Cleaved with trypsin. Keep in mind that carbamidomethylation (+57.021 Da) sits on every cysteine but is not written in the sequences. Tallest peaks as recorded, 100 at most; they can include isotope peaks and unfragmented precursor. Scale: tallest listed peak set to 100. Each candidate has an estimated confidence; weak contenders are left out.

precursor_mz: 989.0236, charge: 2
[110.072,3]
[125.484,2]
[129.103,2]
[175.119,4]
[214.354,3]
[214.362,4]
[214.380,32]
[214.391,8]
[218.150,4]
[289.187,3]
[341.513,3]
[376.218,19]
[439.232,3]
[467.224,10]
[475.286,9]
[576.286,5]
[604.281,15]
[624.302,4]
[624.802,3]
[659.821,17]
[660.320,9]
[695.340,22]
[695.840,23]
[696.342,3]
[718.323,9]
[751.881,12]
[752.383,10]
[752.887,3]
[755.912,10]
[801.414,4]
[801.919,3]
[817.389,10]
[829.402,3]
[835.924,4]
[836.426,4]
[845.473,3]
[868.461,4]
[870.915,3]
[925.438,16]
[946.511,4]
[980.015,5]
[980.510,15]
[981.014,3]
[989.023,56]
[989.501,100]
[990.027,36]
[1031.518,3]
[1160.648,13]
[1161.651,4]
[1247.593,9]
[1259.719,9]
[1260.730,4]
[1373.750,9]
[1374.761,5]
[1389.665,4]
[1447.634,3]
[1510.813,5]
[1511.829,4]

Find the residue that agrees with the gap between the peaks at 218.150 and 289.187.
They sit 71.037 apart, and that matches alanine (A) (residue mass 71.037).

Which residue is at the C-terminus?
Lysine, i.e. K.

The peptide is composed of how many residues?
Peptide length = 19 residues.

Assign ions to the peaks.
989.023 prec^2; 695.840 b13^2 iso1; 695.340 b13^2; 376.218 y4; 659.821 b12^2; 604.281 b5; 980.510 prec-NH3^2; 1160.648 y12; 751.881 b14^2; 817.389 b7; 755.912 y15^2; 752.383 b14^2 iso1; 467.224 b4; 718.323 b6; 1373.750 y14; 475.286 y5; 1259.719 y13; 1247.593 b11; 660.320 b12^2 iso1; 1374.761 y14 iso1; 576.286 a5; 1510.813 y15; 980.015 prec-H2O^2; 1389.665 b13; 218.150 y2; 836.426 b16-H2O^2 iso1; 801.414 b15^2; 1260.730 y13 iso1; 946.511 y10; 1511.829 y15 iso1; 835.924 b16-H2O^2; 1161.651 y12 iso1; 624.302 b11^2; 289.187 y3; 845.473 y9; 696.342 b13^2 iso2; 110.072 imm. H; 752.887 b14^2 iso2; 439.232 a4; 981.014 prec-NH3^2 iso1; 801.919 b15^2 iso1; 1031.518 b9; 624.802 b11^2 iso1; 129.103 y1-H2O

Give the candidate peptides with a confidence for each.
{"LESHHNVTITDAALVSAAK": 0.99}

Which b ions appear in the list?
b4, b5, b6, b7, b9, b11, b12, b13, b14 and b15.